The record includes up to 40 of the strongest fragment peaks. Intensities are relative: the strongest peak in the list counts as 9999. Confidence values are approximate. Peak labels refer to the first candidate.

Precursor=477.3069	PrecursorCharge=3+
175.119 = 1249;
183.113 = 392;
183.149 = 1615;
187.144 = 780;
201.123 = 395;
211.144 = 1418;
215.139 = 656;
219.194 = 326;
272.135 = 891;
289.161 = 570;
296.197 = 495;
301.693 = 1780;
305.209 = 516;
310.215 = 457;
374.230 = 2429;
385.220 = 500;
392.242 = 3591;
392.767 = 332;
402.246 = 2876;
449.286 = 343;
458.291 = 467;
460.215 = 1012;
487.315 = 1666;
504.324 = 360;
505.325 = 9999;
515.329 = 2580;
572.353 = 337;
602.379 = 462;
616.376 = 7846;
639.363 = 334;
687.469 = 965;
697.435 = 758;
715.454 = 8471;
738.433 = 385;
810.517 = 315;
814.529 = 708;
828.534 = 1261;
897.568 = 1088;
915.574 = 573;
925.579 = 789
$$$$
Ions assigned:
m/z 175.119: y1
m/z 183.113: int. VT-H2O
m/z 183.149: int. LP-CO
m/z 187.144: int. TL-CO
m/z 201.123: int. VT
m/z 211.144: int. LP
m/z 215.139: int. TL
m/z 272.135: y2-NH3
m/z 289.161: y2
m/z 305.209: cleaved tag
m/z 385.220: y3-NH3
m/z 392.242: b1
m/z 402.246: y3
m/z 487.315: b2-H2O
m/z 505.325: b2
m/z 515.329: y4
m/z 602.379: b3
m/z 616.376: y5
m/z 687.469: a4
m/z 697.435: y6-H2O
m/z 715.454: b4
m/z 810.517: y7-H2O
m/z 814.529: b5
m/z 828.534: y7
m/z 897.568: b6-H2O
m/z 915.574: b6
m/z 925.579: y8
Interpretation: (itraq8)-SLPLVTLINR
Reliability: 0.99
Mods: an iTRAQ 8-plex tag on the N-terminus | Precursor error: +1.2 ppm | Protein match: Ornithine cyclodeaminase (PTTT1_LOCUS55049, A0A8J9TG47) | Protein positions: 165-174 | Residues whose order the peaks leave open: none

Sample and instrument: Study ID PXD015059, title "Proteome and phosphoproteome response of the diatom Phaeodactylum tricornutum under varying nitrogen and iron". Organism: Phaeodactylum tricornutum. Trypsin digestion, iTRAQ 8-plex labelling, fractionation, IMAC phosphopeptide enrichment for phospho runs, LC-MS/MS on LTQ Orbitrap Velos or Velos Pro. The sample: material: cells. The digest was prepared with trypsin. For these measurements the instrument was LTQ Orbitrap Velos.